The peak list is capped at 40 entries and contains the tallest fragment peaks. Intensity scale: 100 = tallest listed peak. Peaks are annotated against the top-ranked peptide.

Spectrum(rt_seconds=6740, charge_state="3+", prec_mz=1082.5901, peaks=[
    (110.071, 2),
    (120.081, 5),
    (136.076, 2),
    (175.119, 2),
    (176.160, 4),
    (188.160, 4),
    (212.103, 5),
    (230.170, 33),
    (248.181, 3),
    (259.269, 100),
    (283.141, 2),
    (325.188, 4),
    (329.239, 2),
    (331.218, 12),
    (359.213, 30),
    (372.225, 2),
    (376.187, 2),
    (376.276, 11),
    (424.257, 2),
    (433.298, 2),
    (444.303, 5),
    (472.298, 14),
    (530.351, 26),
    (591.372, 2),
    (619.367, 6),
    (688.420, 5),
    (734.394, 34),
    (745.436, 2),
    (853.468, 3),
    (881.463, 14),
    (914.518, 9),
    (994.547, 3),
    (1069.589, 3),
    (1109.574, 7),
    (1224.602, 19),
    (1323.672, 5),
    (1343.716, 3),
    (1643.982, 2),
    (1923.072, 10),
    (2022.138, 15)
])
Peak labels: {"imm. F": 120.081, "int(PN)": 212.103, "whole tag": 230.170, "int(PAN)": 283.141, "int(PNL)": 325.188, "a1": 331.218, "b1": 359.213, "int(IFD)": 376.187, "y1": 376.276, "int(VPNL)": 424.257, "y2": 433.298, "a2": 444.303, "b2": 472.298, "y3": 530.351, "a3": 591.372, "b3": 619.367, "y5": 688.420, "b4": 734.394, "a5": 853.468, "b5": 881.463, "y7": 914.518, "b6": 994.547, "b7": 1109.574, "b8": 1224.602, "b9": 1323.672, "y11": 1343.716, "y16": 1923.072, "y17": 2022.138}
Best hit: (+229.16)-EIFDFIDDVPNLVRPANFPEGTPGK(+229.16) [high, 90%]
Mods: a TMT 6/10/11-plex tag on the N-terminus and a TMT 6/10/11-plex tag on K25 | Precursor error: +9.6 ppm | Intensity explained: 69% | Backbone bonds with an ion: 15 of 24 | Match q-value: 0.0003 | Protein: 2',3'-cyclic-nucleotide 2'-phosphodiesterase (ymdB, O31775) | Taxon: Bacillus subtilis | Residues the ladder does not order: P10-R14, P15-F18, P19-E20, G21-T22

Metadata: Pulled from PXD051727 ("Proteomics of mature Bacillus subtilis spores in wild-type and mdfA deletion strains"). The sample derives from Bacillus subtilis PY79. Sample conditions: strain: PY79; material: mature spores; extract: high pH reversed-phase peptide fraction; fraction: 5. Protease: trypsin. MS used: Orbitrap Fusion.